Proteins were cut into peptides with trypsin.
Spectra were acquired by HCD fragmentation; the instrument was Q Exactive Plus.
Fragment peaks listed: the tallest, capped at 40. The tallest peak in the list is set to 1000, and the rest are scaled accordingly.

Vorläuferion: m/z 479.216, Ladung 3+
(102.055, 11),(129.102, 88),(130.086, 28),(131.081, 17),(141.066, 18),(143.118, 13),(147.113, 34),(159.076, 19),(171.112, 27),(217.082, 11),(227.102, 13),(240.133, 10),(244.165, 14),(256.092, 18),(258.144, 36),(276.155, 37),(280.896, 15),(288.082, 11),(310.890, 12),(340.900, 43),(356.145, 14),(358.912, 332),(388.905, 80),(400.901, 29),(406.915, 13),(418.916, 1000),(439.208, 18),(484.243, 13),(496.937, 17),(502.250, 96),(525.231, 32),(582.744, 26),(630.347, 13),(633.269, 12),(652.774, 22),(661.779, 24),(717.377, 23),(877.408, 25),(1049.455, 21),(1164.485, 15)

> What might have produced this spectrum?
- IGTDGDC(cam)SKPEEK | 99%

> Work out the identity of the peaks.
[(102.055, "immonium E"), (129.102, "y1-H2O"), (130.086, "y1-NH3"), (143.118, "a2"), (147.113, "y1"), (171.112, "b2"), (244.165, "a3"), (258.144, "y2-H2O"), (276.155, "y2"), (288.082, "int DGD"), (356.145, "int PEE"), (439.208, "y7^2+"), (484.243, "y4-H2O"), (502.250, "y4"), (525.231, "y9^2+"), (582.744, "y10^2+"), (630.347, "y5"), (633.269, "y11^2+"), (652.774, "y12-H2O^2+"), (661.779, "y12^2+"), (717.377, "y6"), (877.408, "y7"), (1049.455, "y9"), (1164.485, "y10")]

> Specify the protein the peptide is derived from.
PGAP2-interacting protein (CWH43, Q9H720), residues 168 to 180.

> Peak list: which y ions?
y1, y2, y4, y5, y6, y7, y9, y10, y11 and y12.

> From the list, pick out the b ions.
b2.